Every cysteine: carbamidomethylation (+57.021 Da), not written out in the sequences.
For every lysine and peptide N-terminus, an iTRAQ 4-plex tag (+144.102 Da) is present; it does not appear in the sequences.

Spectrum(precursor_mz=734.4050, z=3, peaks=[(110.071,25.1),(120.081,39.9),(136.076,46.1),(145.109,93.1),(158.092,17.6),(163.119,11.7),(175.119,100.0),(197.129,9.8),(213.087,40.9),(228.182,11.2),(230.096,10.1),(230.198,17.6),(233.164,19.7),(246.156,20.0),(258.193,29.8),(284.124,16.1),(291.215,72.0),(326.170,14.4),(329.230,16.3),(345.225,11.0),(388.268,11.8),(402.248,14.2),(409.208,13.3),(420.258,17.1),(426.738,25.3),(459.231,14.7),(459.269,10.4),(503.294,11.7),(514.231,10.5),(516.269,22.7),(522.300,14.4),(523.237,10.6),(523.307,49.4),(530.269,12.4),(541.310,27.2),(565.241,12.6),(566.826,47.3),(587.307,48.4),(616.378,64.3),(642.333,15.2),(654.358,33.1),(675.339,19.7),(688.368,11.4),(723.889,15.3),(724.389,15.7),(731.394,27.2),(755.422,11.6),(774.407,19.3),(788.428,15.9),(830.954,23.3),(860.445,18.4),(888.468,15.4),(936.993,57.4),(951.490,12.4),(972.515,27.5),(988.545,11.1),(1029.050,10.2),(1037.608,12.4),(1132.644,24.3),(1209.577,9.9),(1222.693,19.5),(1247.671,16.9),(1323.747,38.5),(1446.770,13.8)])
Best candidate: IAPDLTAQDKEDIASVAR
Chance of being right: 99%
Modified residues: only the fixed ones; Elemental formula: C89[13C]6H161N25[15N]2O32; Share of listed intensity explained: 54%; Bonds covered: 15 of 17
Assignments:
ion	m/z
whole tag	145.109
y_1-NH3	158.092
y_1	175.119
int PD	213.087
a_1	230.198
y_2	246.156
b_1	258.193
int APD	284.124
int PDL	326.170
b_2	329.230
y_3	345.225
int KE	402.248
y_5	503.294
b_4	541.310
y_9++	566.826
y_6	616.378
y_11++	688.368
y_12++	723.889
y_12++ M+1	724.389
y_13++	774.407
y_14++	830.954
y_8	860.445
y_15++	888.468
y_16++	936.993
y_17++	972.515
y_9	1132.644
y_10	1247.671
b_10-H2O	1323.747
y_12	1446.770

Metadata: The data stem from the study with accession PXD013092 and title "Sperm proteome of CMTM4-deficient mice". Derived from Mus musculus. Experimental condition: material: sperm; itraq mix: Cmtm4 knockout and wild type. The proteins underwent trypsin digestion. For these measurements the instrument was Q Exactive.